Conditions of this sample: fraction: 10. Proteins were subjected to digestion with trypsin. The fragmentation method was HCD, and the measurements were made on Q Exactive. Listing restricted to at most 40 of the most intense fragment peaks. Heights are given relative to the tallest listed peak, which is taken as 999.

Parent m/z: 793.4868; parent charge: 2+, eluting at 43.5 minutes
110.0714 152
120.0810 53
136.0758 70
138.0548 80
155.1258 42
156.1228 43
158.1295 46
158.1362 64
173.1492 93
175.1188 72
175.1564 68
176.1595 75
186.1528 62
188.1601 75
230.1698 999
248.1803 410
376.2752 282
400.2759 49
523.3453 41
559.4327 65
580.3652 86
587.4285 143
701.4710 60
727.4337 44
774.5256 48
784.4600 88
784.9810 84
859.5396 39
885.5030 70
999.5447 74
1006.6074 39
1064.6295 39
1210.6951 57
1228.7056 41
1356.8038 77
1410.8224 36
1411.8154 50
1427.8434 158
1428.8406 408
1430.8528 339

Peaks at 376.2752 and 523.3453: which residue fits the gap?
Difference 147.0701, in line with phenylalanine (F) (residue mass 147.0684).

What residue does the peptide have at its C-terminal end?
K, lysine.

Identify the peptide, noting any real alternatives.
[TMT6plex]-K[TMT6plex]NTGFGFK[TMT6plex]
How sure: firm

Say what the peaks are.
* 120.0810 = imm(F)
* 230.1698 = intact tag
* 376.2752 = y1
* 523.3453 = y2
* 559.4327 = a1
* 580.3652 = y3
* 587.4285 = b1
* 701.4710 = b2
* 727.4337 = y4
* 774.5256 = a3
* 784.4600 = y5
* 784.9810 = precursor-NH3^2+
* 859.5396 = b4
* 885.5030 = y6
* 999.5447 = y7
* 1006.6074 = b5
* 1210.6951 = b7